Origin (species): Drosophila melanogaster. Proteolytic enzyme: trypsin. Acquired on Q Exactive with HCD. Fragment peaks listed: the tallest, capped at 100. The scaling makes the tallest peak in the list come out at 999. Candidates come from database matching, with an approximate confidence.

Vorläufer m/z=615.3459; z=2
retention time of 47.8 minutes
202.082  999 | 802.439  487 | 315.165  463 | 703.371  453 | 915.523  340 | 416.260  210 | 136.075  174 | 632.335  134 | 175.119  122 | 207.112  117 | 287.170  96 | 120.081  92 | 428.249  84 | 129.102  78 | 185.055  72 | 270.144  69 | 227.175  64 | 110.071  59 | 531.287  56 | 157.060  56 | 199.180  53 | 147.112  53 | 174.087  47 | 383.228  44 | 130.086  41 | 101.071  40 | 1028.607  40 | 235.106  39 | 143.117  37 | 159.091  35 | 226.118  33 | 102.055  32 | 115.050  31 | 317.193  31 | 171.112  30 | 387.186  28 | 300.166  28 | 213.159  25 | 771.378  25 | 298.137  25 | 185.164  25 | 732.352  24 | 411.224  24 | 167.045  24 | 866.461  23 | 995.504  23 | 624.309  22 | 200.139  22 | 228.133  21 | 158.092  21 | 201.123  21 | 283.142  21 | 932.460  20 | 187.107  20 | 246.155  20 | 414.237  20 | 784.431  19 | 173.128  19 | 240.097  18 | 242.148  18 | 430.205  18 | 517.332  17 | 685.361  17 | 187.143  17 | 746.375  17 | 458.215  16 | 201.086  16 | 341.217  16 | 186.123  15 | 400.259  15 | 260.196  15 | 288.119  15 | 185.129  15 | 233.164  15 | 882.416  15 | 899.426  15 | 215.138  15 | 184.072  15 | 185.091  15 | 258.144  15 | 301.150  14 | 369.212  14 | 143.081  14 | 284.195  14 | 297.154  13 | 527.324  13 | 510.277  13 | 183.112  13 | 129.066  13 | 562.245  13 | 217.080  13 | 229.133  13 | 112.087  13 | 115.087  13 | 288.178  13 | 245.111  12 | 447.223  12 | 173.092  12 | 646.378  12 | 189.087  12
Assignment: SNILVATDVAAR [0.99]
Modifications: none
Molecular formula: C52H92N16O18
Calculated mass: 1228.6776 Da
Precursor error: -0.2 ppm
Bond coverage: 10 of 11
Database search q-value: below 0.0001
Measured neutral mass: 1228.677 Da
Stretches of unproven order: S1-N2
Peak identities: 175.119 y1 | 246.155 y2 | 317.193 y3 | 416.260 y4 | 531.287 y5 | 632.335 y6 | 703.371 y7 | 802.439 y8 | 915.523 y9 | 1028.607 y10 | 202.082 b2 | 315.165 b3 | 428.249 b4 | 158.092 y1-NH3 | 300.166 y3-NH3 | 685.361 y7-H2O | 784.431 y8-H2O | 184.072 b2-H2O | 185.055 b2-NH3 | 297.154 b3-H2O | 298.137 b3-NH3 | 411.224 b4-NH3 | 174.087 a2 | 287.170 a3 | 115.087 int AA-CO | 143.081 int AA | 143.117 int VA-CO | 171.112 int VA | 173.092 int AT | 185.164 int LV-CO | 189.087 int TD-CO | 199.180 int IL-CO | 200.139 int NI-CO | 213.159 int LV | 217.080 int TD | 227.175 int IL | 228.133 int NI | 242.148 int VAA | 284.195 int LVA | 288.119 int ATD | 341.217 int NIL | 387.186 int VATD | 112.087 imm R-NH3